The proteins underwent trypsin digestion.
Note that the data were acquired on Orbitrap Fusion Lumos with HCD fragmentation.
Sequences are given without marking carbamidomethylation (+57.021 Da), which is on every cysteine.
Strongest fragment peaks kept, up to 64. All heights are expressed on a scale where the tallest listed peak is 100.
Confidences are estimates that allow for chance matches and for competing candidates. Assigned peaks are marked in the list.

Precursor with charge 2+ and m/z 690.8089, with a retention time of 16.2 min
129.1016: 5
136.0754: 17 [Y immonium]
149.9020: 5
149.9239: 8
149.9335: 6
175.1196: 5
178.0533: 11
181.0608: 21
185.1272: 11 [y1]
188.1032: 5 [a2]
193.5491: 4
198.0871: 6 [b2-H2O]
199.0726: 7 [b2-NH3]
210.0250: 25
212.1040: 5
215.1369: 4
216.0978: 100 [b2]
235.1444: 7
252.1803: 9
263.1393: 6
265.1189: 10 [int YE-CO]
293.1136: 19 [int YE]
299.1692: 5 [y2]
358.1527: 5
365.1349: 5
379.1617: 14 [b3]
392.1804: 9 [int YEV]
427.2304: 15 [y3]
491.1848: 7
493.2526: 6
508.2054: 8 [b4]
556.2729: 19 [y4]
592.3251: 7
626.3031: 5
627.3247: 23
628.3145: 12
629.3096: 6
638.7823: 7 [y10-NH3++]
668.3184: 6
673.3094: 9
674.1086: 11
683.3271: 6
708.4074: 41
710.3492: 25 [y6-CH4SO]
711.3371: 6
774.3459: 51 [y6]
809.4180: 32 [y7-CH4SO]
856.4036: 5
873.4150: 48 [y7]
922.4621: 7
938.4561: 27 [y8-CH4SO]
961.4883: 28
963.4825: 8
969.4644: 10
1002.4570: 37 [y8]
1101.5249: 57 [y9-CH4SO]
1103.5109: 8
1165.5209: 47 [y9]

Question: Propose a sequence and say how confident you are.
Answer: SQYEVM(+15.99)AEQNR(+10.01) [99%]

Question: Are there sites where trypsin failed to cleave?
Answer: No missed sites.

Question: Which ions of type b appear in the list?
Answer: b2, b3 and b4.

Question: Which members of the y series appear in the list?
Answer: y1, y2, y3, y4, y6, y7, y8 and y9.

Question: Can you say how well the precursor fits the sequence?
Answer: The computed m/z is 690.8080; the error is therefore +1.3 ppm.